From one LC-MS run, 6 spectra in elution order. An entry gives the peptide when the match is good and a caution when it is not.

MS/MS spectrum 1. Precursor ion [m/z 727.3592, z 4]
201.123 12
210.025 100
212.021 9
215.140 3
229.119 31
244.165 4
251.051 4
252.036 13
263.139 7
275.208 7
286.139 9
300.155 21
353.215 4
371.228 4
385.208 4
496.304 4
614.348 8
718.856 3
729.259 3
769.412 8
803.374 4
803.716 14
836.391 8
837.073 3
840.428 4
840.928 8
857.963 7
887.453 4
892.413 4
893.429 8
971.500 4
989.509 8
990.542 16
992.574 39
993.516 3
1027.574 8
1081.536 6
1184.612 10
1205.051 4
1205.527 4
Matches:
1. IDAVVC(+57.02)STQHDPDVTQEQIHEDIKK as its M+1 isotope (80%)
2. something unlisted (20%)
Peak labels:
mz,ion
201.123,a2
229.119,b2
275.208,y2
286.139,int. DAV
300.155,b3
385.208,y6^2+
614.348,y5-H2O
769.412,y6
803.374,y20^3+
836.391,y21^3+
840.428,y14^2+
840.928,y14^2+ isotope
993.516,y8-NH3

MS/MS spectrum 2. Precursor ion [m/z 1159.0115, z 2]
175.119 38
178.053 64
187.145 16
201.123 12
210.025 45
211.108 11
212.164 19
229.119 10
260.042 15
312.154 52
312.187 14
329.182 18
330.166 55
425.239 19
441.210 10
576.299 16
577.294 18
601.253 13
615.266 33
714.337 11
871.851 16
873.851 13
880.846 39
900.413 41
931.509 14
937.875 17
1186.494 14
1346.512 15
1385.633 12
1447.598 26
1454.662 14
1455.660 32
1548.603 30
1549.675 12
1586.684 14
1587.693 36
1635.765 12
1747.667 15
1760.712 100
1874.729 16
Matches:
1. EVTINPDTTC(+57.02)GNDWVC(+57.02)E(+14.02)HR (85%)
2. something unlisted (15%)
Peak labels:
mz,ion
175.119,y1
201.123,a2
211.108,b2-H2O
229.119,b2
312.154,b3-H2O
329.182,int. TIN
330.166,b3
425.239,b4-H2O
615.266,y4
714.337,y5
871.851,y14-H2O^2+
880.846,y14^2+
900.413,y6
937.875,y15^2+
1186.494,y9
1346.512,y10
1447.598,y11
1548.603,y12
1760.712,y14
1874.729,y15

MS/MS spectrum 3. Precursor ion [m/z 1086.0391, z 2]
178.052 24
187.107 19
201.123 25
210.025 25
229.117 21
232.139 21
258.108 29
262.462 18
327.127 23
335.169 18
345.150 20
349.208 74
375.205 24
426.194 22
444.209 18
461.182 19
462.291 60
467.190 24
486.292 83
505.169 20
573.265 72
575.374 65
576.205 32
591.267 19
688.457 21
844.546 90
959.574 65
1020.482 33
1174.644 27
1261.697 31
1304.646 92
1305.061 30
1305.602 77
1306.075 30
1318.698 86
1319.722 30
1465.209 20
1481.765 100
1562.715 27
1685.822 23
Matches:
1. DAASC(+57.02)AIYGSSGAN(+0.98)GVILITTK as its M+1 isotope (90%)
Peak labels:
mz,ion
258.108,b3
327.127,b4-H2O
349.208,y3
462.291,y4
505.169,b5
575.374,y5
576.205,b6
688.457,y6
844.546,y8
959.574,y9
1261.697,y13

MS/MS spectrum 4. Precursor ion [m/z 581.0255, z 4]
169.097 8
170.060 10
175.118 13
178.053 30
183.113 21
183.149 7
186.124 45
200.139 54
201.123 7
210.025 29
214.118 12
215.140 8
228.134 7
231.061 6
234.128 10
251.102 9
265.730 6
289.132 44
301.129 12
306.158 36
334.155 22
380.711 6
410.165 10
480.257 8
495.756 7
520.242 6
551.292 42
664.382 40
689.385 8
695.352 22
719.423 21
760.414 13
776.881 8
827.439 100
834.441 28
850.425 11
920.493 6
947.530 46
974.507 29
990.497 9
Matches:
1. NLDDYFYHYVTEAGKEVEK as its M+1 isotope (90%)
Peak labels:
mz,ion
200.139,a2
228.134,b2
380.711,y7^2+
495.756,y9^2+
689.385,y6
695.352,y12^2+
760.414,y7
776.881,y13^2+
850.425,y14^2+
990.497,y9

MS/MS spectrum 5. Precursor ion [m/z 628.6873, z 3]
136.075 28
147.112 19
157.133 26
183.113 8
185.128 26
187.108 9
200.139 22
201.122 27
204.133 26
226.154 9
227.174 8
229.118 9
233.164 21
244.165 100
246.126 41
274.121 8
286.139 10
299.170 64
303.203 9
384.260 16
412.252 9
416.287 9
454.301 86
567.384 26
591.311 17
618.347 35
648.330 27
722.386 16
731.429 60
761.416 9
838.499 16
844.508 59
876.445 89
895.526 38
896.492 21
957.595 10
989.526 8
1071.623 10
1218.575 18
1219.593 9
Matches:
1. KGD(+14.02)LYGIDLGGDVIPLPK (65%)
2. K(+14.02)GDLYGIDLGGDVIPLPK (20%)
Peak labels for the first candidate:
mz,ion
136.075,immonium Y
147.112,y1
201.122,int. ID-CO
226.154,y2-H2O
229.118,int. ID
244.165,y2
286.139,int. GID
454.301,y4
567.384,y5
591.311,b5
648.330,b6
761.416,b7
838.499,y8
876.445,b8
895.526,y9
989.526,b9

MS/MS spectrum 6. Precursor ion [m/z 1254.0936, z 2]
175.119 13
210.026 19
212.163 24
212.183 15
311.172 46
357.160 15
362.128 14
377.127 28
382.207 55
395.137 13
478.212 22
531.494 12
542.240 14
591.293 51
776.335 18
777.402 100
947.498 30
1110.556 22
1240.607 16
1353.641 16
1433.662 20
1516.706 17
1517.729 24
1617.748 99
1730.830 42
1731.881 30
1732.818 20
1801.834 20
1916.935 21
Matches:
1. FSC(+57.02)PVNAITYNEYGISVIDESK as its M+1 isotope (90%)
Peak labels:
mz,ion
357.160,int. C(+57.02)PV
377.127,b3-H2O
382.207,int. PVNA
395.137,b3
478.212,y4
591.293,y5
776.335,b7
777.402,y7
947.498,y9
1110.556,y10
1353.641,y12
1516.706,y13
1617.748,y14
1730.830,y15

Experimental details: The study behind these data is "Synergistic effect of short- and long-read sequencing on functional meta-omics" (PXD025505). The enzyme used for digestion was trypsin. Which instrument? Q Exactive HF.